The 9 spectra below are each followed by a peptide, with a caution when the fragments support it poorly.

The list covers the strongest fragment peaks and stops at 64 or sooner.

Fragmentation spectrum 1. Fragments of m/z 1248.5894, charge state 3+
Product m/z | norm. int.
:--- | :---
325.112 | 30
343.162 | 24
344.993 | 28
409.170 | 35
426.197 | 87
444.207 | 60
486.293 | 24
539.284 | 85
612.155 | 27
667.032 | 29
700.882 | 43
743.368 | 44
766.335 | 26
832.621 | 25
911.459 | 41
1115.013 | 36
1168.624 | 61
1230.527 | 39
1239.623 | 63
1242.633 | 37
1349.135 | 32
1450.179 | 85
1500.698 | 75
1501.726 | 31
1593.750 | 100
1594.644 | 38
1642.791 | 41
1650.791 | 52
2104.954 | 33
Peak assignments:
1168.624 y10
1349.135 y24++
1450.179 y26++ +SD
1500.698 y27++ +T
1593.750 y28++ +W
343.162 b3 +DNL
444.207 b4 +T
743.368 b6 +LW
426.197 b4-H2O
539.284 b5-H2O
What it could be:
- DNLTLWTSDMQDESPEEIKEAAAPKPAEEQKEI isolated at M+1 (confidence 60%)

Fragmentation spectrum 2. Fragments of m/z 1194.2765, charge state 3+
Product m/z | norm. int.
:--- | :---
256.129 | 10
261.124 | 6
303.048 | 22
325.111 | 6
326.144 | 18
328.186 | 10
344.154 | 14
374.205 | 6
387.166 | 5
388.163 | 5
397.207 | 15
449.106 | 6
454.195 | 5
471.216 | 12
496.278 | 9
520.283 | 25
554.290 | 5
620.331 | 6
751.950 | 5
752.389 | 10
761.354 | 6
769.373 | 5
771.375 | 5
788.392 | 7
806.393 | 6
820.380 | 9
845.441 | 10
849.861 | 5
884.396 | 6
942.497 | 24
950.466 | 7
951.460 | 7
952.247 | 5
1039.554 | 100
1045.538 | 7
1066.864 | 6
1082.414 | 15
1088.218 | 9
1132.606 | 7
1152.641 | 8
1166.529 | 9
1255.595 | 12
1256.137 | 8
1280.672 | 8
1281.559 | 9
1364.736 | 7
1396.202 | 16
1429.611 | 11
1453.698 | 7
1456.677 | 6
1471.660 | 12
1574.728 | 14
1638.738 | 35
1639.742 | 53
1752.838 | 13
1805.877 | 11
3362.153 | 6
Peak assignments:
620.331 y5
845.441 y7 +PQ
942.497 y8 +P
1039.554 y9 +P
520.283 y9++
1152.641 y10 +L
1280.672 y11 +Q
1396.202 y24++
788.392 b8
771.375 b8-NH3
256.129 int PGT
471.216 int PGTTN
What it could be:
- LGFPGTTNPAIQSM[Oxidation]VQQQQQQQLPPPQSETRK isolated at M+2 (confidence 55%)
- LGFPGTTNP[Oxidation]AIQSMVQQQQQQQLPPPQSETRK isolated at M+2 (confidence 5%)
These differ only in where the modification sits.

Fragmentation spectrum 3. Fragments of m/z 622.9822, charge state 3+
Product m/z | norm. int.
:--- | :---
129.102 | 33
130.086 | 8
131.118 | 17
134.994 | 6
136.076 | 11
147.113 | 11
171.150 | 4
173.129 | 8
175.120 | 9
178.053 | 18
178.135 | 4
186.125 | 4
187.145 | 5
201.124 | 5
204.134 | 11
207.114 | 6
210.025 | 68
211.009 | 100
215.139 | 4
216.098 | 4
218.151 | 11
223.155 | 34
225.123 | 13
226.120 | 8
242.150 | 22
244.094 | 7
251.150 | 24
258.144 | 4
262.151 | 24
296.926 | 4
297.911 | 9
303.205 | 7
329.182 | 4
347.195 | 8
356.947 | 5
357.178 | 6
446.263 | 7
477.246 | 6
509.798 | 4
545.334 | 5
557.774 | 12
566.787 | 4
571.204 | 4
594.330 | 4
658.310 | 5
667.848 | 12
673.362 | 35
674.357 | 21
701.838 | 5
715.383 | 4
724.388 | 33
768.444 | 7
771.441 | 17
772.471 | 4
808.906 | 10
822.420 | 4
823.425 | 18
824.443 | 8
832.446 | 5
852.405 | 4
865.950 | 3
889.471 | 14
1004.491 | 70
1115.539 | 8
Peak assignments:
175.120 y1 +R
262.151 y2 +S
477.246 y4 +TN
673.362 y6 +PV
701.838 y12++
808.906 y14++ +TL
251.150 b2 +HI
594.330 b5 +TLE
822.420 b7 +NN
223.155 a2
What it could be:
- HITLENNEN[Deamidated]KPVTNSR (confidence 80%)
- HITLENN[Deamidated]ENKPVTNSR (confidence 5%)
- HITLEN[Deamidated]NENKPVTNSR (confidence 5%)
These differ only in where the modification sits.

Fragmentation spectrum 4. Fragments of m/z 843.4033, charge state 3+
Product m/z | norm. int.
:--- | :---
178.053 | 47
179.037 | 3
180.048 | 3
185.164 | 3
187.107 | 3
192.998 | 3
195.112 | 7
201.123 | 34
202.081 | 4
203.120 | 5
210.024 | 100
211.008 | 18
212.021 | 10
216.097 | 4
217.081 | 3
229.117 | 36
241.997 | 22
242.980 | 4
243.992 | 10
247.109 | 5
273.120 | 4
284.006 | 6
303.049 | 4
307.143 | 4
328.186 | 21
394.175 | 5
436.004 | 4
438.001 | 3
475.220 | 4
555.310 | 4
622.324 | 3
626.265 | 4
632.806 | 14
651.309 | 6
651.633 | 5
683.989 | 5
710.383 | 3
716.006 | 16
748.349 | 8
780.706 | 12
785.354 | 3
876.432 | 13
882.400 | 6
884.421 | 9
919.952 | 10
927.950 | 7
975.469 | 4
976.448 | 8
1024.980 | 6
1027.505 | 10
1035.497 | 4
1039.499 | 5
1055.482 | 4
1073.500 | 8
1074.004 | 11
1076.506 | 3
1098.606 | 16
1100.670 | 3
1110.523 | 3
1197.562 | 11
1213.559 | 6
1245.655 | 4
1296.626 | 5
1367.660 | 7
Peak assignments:
622.324 y6
632.806 y11++
976.448 y18++
1024.980 y19++ +P
1073.500 y20++ +P
748.349 y21+++ +P
780.706 y22+++ +P
1074.004 y20++ isotope
What it could be:
- STPPPPPPGFSSN[Deamidated]QRGWDMSLGSK (confidence 50%)

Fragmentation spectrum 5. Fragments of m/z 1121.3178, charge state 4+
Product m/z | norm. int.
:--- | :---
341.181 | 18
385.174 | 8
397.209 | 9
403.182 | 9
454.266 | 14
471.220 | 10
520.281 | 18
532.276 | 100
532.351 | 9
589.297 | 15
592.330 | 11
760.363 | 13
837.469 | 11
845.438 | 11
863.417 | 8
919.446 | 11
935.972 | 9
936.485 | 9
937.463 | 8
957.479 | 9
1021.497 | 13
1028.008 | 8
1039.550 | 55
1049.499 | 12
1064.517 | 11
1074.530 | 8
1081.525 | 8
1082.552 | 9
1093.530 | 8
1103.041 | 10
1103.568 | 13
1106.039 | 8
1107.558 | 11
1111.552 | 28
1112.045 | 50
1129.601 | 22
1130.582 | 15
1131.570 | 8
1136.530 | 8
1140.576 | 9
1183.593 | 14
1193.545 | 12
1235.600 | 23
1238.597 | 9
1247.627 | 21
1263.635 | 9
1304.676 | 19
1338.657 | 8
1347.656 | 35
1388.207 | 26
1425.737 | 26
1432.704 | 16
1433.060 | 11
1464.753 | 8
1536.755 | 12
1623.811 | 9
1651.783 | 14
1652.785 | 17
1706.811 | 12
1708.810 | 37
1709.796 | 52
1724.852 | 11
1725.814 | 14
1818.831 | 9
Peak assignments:
845.438 y7
1039.550 y9 +PP
520.281 y9++
1183.593 y20++
1247.627 y21++ +Q
1388.207 y24++ +PAI
1082.552 y29+++
1131.570 y30+++ +F
1235.600 b11
937.463 b18++
1536.755 b28++
1238.597 y21-H2O++
1049.499 b20-NH3++
471.220 int PGTTN
What it could be:
- VSPEDAYRLGFPGTTNPAIQSMVQQQQQQQLPPPQSETRK isolated at M+2 (confidence 55%)

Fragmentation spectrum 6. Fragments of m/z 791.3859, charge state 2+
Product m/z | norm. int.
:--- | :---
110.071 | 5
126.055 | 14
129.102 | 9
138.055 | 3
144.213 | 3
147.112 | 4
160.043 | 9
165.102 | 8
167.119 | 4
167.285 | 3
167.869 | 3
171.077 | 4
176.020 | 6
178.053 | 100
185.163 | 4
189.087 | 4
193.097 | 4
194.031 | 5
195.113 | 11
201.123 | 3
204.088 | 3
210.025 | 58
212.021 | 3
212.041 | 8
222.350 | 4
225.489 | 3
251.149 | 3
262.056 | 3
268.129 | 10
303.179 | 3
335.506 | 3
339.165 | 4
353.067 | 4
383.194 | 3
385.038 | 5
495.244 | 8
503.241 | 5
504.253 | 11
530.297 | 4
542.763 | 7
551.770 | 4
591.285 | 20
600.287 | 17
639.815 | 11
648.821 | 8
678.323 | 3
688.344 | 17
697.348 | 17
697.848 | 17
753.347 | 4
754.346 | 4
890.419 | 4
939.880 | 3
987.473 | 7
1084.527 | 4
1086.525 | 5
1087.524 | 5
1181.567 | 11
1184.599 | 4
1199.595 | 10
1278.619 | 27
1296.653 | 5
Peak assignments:
303.179 y2 +QR
504.253 y4 +SN
591.285 y5 +S
503.241 y9++
551.770 y10++ +P
1199.595 y11 +P
600.287 y11++
648.821 y12++ +P
697.348 y13++ +P
189.087 b2 +ST
383.194 b4 +PP
890.419 y8-H2O
987.473 y9-H2O
1084.527 y10-H2O
542.763 y10-H2O++
1181.567 y11-H2O
1278.619 y12-H2O
639.815 y12-H2O++
688.344 y13-H2O++
171.077 b2-H2O
268.129 b3-H2O
697.848 y13++ isotope
What it could be:
- STPPPPPP[Oxidation]GFSSNQR (confidence 65%)

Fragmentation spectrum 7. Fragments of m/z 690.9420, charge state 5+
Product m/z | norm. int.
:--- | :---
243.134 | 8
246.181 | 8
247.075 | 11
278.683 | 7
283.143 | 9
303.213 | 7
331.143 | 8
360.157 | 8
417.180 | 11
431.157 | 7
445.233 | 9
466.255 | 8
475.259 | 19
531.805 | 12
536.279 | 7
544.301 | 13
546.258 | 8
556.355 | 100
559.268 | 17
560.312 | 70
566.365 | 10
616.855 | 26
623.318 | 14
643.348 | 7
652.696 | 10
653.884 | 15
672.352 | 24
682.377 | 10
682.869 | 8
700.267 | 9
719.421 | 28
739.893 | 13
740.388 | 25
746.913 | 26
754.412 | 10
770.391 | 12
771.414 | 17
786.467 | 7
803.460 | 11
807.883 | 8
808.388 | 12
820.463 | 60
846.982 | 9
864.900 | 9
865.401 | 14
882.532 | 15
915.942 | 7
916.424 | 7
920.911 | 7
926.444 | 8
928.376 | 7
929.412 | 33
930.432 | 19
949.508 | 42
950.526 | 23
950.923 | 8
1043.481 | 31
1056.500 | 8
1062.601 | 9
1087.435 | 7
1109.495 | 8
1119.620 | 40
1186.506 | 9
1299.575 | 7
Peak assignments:
303.213 y2 +KR
556.355 y5 +PGV
278.683 y5++
719.421 y6 +Y
820.463 y7 +T
949.508 y8 +E
475.259 y8++
1062.601 y9 +L
531.805 y9++
1119.620 y10 +G
560.312 y10++
616.855 y11++ +L
682.377 y12++ +M
739.893 y13++ +D
926.444 y24+++
559.268 b5
672.352 b6 +I
771.414 b7 +V
807.883 b14++
864.900 b15++ +N
929.412 b16++ +E
1043.481 b18++ +ID
466.255 y8-H2O++
920.911 b16-NH3++
243.134 int EI
247.075 int DM
360.157 int IDM
417.180 int DMLG
740.388 y13++ isotope
808.388 b14++ isotope
865.401 b15++ isotope
What it could be:
- MKNNAIVC[Carbamidomethyl]NIGHFDNEIDMLGLETYPGVKR isolated at M+2 (confidence 95%)
Modified residues: carbamidomethylation on C8
Bond coverage: 16 of 29

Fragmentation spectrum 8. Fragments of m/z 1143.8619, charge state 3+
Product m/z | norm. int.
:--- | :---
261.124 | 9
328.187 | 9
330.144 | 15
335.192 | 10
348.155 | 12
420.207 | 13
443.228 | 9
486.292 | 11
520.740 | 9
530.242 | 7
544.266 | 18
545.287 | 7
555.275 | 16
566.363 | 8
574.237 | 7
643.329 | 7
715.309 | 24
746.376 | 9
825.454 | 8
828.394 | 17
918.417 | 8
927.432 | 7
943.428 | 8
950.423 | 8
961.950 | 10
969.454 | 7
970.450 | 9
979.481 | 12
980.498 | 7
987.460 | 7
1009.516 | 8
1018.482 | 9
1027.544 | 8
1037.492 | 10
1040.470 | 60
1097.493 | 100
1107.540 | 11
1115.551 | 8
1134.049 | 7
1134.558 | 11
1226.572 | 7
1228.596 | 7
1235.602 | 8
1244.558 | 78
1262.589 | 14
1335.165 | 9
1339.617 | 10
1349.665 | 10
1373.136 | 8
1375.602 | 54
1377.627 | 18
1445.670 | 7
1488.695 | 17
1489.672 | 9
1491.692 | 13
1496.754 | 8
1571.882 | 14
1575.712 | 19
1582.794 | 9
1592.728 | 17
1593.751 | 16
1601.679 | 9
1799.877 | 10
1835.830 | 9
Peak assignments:
335.192 y3 +STK
555.275 y5 +GY
715.309 y6 +C[Carbamidomethyl]
828.394 y7 +I
943.428 y8 +D
1040.470 y9 +P
520.740 y9++
1097.493 y10 +G
1244.558 y11 +F
1375.602 y12 +M
1488.695 y13 +I
1575.712 y14 +S
1835.830 y16 +PY
918.417 y16++
544.266 b5
643.329 b6 +V
987.460 b9 +DQT
1115.551 b10 +K
1491.692 b14
1592.728 b15 +T
970.450 b18++ +PYS
1262.589 y23-H2O++
969.454 b9-H2O
1018.482 b19-NH3++
261.124 int PY
330.144 int PYS-H2O
348.155 int PYS
What it could be:
- LLSDDVDQTKFGGDTPYSIMFGPDIC[Carbamidomethyl]GYSTK isolated at M+2 (confidence 99%)
Modified residues: carbamidomethylation on C26
Bond coverage: 17 of 30

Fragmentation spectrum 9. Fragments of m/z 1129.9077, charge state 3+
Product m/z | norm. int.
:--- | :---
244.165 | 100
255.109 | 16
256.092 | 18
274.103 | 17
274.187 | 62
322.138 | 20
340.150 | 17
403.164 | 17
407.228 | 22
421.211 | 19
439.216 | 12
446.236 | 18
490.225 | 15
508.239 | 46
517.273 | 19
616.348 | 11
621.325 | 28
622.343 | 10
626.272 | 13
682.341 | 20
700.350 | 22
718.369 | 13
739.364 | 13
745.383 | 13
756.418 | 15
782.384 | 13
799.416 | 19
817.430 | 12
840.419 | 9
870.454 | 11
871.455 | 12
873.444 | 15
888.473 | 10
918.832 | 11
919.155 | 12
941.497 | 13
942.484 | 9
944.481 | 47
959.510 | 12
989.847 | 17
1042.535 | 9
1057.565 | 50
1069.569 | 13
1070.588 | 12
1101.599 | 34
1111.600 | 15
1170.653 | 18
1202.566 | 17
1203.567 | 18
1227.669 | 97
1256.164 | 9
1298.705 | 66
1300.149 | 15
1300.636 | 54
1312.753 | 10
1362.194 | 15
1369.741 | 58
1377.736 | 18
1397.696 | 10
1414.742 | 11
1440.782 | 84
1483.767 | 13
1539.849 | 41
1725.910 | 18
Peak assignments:
244.165 y2 +PK
756.418 y7
871.455 y8 +D
1312.753 y12
1377.736 y25++
1483.767 y27++ +PD
274.103 b3 +N[Deamidated]GT
256.092 b3-H2O
403.164 b4-H2O
What it could be:
- N[Deamidated]GTFPDPTSTDNPEFQIVLSIIKDGLQVDPK isolated at M+1 (confidence 60%)

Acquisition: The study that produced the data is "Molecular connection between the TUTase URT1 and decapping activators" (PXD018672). The specimen is from Arabidopsis thaliana. Arabidopsis plants expressing tagged URT1 or a mutant form (m1URT1) were used for immunoprecipitation with formaldehyde crosslinking, followed by LC-MS/MS to find URT1 interacting proteins. Tagged-URT1 pull-downs were compared with control pull-downs from Col-0 or GFP-only plants. Cleavage enzyme: trypsin.